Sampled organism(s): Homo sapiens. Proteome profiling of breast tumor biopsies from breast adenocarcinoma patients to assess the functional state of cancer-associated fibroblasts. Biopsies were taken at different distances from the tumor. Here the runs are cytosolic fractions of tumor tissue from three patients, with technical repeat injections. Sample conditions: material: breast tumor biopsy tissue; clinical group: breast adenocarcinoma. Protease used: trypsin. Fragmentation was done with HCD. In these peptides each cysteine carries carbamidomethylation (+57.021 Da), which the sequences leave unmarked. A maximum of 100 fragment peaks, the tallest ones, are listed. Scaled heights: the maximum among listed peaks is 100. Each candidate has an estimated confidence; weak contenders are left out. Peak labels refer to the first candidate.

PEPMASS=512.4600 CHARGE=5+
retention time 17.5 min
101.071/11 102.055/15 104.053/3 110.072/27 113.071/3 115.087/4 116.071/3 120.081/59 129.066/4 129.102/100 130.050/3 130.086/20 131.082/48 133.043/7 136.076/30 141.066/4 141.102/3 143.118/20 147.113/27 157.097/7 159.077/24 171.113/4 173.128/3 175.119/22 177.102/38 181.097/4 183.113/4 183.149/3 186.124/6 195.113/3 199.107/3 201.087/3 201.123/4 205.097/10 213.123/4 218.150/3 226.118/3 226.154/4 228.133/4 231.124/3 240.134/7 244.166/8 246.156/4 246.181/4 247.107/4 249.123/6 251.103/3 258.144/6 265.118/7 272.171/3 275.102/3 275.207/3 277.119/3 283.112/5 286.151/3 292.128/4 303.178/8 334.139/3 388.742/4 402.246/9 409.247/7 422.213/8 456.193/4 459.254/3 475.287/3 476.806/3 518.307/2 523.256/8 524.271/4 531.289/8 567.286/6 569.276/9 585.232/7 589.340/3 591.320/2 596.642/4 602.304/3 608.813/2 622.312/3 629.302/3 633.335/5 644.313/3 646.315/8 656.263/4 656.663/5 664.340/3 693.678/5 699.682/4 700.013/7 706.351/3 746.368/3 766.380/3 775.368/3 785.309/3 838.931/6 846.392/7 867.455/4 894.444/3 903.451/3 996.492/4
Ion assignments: {"imm Q": 101.071, "imm E": 102.055, "imm H": 110.072, "imm F": 120.081, "y1-H2O": 129.102, "y1-NH3": 130.086, "a2": 131.082, "imm Y": 136.076, "b2-H2O": 141.066, "y1": 147.113, "b2": 159.077, "int. AVG": 228.133, "b3-H2O": 240.134, "y2": 246.181, "b3": 258.144, "int. GFE": 334.139, "y3": 409.247, "y4": 524.271, "y9++": 567.286, "y15+++": 602.304, "y16+++": 656.663, "y17+++": 699.682, "y17+++ iso1": 700.013, "y12++": 746.368, "y14++": 838.931, "b15++": 846.392, "y7": 867.455, "y15-NH3++": 894.444, "y8": 996.492}
Suggested sequence: SAVGFEYQGKTEKHESQKDYVK
Chance of being right: 0.90
Not ruled out: n/a
Modified residues: none; Molecular formula: C113H172N30O38; Calculated mass: 2557.2449 Da; Mass error: +7.3 ppm; Explained intensity: 55%; Cleavages seen: 14 of 21; Protein: Src substrate cortactin (CTTN, Q14247); Observed mass: 2557.264 Da; Residues the ladder does not order: S1-A2, G4-F5, G9-K10, T11-K13, S16-K18